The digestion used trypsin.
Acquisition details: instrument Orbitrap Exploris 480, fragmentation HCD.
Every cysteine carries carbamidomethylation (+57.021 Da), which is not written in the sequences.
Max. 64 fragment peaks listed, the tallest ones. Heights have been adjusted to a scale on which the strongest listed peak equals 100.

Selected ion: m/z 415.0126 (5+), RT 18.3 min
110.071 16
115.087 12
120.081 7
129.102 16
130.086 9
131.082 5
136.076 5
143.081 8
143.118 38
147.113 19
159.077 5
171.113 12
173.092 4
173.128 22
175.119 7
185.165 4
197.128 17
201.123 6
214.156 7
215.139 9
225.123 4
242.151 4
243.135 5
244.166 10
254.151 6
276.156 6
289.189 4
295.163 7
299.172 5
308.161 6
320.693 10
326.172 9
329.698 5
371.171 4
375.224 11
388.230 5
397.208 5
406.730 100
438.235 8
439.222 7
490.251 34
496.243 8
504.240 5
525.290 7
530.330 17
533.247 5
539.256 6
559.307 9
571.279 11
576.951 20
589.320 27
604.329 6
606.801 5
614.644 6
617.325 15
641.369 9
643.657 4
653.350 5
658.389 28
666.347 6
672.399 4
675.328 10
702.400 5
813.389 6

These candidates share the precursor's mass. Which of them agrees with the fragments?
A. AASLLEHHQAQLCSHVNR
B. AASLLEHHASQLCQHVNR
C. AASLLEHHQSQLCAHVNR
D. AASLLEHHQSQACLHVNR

Choice B, AASLLEHHASQLCQHVNR. Matched ions (b and y): 11 for A, 14 for B, 12 for C and 11 for D.

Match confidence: 0.99
Annotation:
| m/z | ion |
|---|---|
| 175.119 | y1+ |
| 388.230 | y3+ |
| 525.290 | y4+ |
| 653.350 | y5+ |
| 813.389 | y6+ |
| 571.279 | y9++ |
| 606.801 | y10++ |
| 675.328 | y11++ |
| 496.243 | y12+++ |
| 539.256 | y13+++ |
| 576.951 | y14+++ |
| 614.644 | y15+++ |
| 643.657 | y16+++ |
| 143.081 | b2+ |
| 115.087 | a2+ |
| 110.071 | imm H |